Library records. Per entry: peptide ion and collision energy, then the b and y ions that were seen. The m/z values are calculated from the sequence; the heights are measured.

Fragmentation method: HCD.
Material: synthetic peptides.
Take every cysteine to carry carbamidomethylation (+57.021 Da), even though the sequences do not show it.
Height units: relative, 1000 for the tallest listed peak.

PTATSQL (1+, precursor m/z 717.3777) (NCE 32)
• [199.108,530] "b2+"
• [260.160,290] "y2+"
• [270.145,760] "b3+"
• [347.193,280] "y3+"
• [371.193,1000] "b4+"
• [448.240,170] "y4+"
• [458.225,370] "b5+"
• [519.277,140] "y5+"
• [586.283,390] "b6+"
• [620.325,80] "y6+"

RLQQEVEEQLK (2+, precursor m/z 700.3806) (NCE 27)
• [147.113,500] "y1+"
• [260.197,500] "y2+"
• [754.421,500] "b6+"
• [883.463,1000] "b7+"
• [1012.506,1000] "b8+"
• [1140.564,1000] "b9+"
• [1253.648,500] "b10+"

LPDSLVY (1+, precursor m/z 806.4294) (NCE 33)
• [182.081,20] "y1+"
• [211.144,90] "b2+"
• [281.150,50] "y2+"
• [326.171,170] "b3+"
• [394.234,20] "y3+"
• [413.203,1000] "b4+"
• [481.266,30] "y4+"
• [526.287,390] "b5+"
• [625.356,220] "b6+"
• [693.345,80] "y6+"

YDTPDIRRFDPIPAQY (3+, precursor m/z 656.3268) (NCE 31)
• [182.081,490] "y1+"
• [279.098,80] "b2+"
• [310.140,70] "y2+"
• [380.145,20] "b3+"
• [478.230,80] "y4+"
• [640.307,740] "b10++"
• [688.366,70] "y6+"
• [688.833,100] "b11++"
• [745.375,1000] "b12++"
• [745.891,810] "y12++"
• [793.902,60] "b13++"
• [794.418,70] "y13++"
• [829.420,780] "b14++"
• [844.941,60] "y14++"
• [893.450,570] "b15++"
• [902.455,30] "y15++"
• [1279.607,40] "b10+"